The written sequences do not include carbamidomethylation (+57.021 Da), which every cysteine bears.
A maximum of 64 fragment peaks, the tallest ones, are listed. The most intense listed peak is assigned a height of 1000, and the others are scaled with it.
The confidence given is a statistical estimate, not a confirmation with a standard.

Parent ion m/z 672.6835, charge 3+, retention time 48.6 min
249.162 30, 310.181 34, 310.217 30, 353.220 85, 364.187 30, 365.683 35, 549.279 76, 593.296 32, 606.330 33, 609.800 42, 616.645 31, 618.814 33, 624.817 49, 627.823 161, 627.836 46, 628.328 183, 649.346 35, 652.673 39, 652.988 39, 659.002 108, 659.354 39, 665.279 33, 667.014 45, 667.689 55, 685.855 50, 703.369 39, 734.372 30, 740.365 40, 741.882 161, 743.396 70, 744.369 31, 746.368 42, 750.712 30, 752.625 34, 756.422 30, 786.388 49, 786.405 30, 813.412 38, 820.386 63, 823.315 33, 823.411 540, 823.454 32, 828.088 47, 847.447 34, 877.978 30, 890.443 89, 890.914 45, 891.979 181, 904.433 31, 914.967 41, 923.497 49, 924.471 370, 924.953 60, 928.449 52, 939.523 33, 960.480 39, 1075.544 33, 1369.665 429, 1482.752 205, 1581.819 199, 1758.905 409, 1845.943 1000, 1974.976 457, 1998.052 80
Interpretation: AVSIYLN(+0.98)PTKDAM(+15.99)TIFSK - 90%
Chemical formula: C91H146N20O29S | Theoretical neutral mass: 2015.0285 Da | Mass error: +0.1 ppm | Explained intensity: 55% | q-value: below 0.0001
Assignments:
m/z 813.412: y7
m/z 928.449: y8
m/z 627.823: y11++
m/z 1369.665: y12
m/z 1482.752: y13
m/z 741.882: y13++
m/z 823.411: y14++
m/z 1758.905: y15
m/z 1845.943: y16
m/z 364.187: y3-NH3
m/z 618.814: y11-H2O++
m/z 1581.819: y14-CH4SO
m/z 914.967: y16-NH3++
m/z 353.220: b4-H2O
m/z 667.014: prec-NH3+++
m/z 628.328: y11++ 13C

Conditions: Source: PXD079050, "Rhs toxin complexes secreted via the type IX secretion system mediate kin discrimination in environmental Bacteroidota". This sample is of Chryseobacterium nematophagum origin. Recorded for this sample: material: culture supernatant (secreted proteins); genotype: wild type; time: overnight culture; extract: TCA precipitation. Cleaved with trypsin. The data come from timsTOF HT.